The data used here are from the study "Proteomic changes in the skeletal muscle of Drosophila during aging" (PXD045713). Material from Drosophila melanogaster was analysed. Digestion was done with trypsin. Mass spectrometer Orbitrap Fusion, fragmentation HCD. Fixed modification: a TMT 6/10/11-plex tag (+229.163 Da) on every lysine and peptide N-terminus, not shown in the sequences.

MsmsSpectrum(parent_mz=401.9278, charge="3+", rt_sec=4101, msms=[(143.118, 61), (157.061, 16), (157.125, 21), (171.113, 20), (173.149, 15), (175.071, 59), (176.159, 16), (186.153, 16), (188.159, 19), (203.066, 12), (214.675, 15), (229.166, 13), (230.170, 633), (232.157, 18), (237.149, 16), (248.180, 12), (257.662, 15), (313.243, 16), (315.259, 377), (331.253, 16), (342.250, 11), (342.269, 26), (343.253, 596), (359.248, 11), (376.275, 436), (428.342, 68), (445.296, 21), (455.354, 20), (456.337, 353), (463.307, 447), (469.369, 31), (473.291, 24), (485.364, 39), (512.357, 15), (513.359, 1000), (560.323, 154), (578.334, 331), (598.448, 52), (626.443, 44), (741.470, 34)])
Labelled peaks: {"y(1)": 376.275, "y(2)": 463.307, "y(2)++": 232.157, "y(3)": 578.334, "b(1)": 343.253, "b(2)": 456.337, "b(3)": 513.359, "b(4)": 626.443, "b(5)": 741.470, "y(1)-NH3": 359.248, "y(2)-H2O": 445.296, "y(3)-H2O": 560.323, "a(1)": 315.259, "a(2)": 428.342, "a(3)": 485.364, "a(4)": 598.448, "int(IG-CO)": 143.118, "int(IG)": 171.113, "int(DS-CO)": 175.071, "int(DS)": 203.066, "intact tag": 230.170}
Likeliest peptide: IIGIDSK
Posterior probability: 70%
Not ruled out: LIGIDSK (10%); LIGLDSK (10%)
The sequence fits with Ile and with Leu.
Observed mass: 1202.762 Da